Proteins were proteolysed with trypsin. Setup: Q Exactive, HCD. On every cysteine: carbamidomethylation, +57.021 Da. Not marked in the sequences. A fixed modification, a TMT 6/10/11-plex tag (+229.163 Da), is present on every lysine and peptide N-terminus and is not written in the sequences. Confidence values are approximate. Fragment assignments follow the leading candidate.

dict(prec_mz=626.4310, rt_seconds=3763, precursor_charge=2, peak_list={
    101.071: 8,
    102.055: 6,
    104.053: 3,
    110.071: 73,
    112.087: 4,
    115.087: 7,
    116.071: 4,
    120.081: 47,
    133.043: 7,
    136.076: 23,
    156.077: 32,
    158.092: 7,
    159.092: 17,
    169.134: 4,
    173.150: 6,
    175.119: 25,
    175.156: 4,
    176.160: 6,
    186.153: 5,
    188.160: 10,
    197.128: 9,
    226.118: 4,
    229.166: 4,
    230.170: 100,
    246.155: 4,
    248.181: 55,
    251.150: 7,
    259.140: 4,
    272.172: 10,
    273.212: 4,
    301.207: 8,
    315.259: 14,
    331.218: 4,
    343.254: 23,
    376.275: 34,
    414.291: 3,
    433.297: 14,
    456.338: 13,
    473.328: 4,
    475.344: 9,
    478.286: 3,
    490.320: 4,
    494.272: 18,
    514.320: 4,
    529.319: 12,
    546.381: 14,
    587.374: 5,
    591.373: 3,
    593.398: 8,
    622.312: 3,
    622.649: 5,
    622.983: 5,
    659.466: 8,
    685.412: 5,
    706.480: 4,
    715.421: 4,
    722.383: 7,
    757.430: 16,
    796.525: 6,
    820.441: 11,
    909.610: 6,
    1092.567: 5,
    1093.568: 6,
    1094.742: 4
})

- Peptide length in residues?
  7 residues in total.

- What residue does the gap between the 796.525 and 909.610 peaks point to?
  The step is 113.085; leucine or isoleucine (L/I) has residue mass 113.084 and matches it.

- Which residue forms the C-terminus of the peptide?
  K = lysine.

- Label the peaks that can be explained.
  376.275 [y1 +K], 433.297 [y2 +G], 546.381 [y3 +L], 659.466 [y4 +L], 796.525 [y5 +H], 909.610 [y6 +L], 343.254 [b1 +I], 456.338 [b2 +L], 593.398 [b3 +H], 706.480 [b4 +L], 315.259 [a1], 110.071 [immonium H], 230.170 [tag ion]

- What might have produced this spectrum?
  * ILHLLGK [0.95]
Probably mixed in: ALDIDFATR [z=2] - 175.119 [y1], 414.291 [b2], 494.272 [y4], 529.319 [b3], 722.383 [y6], 757.430 [b5]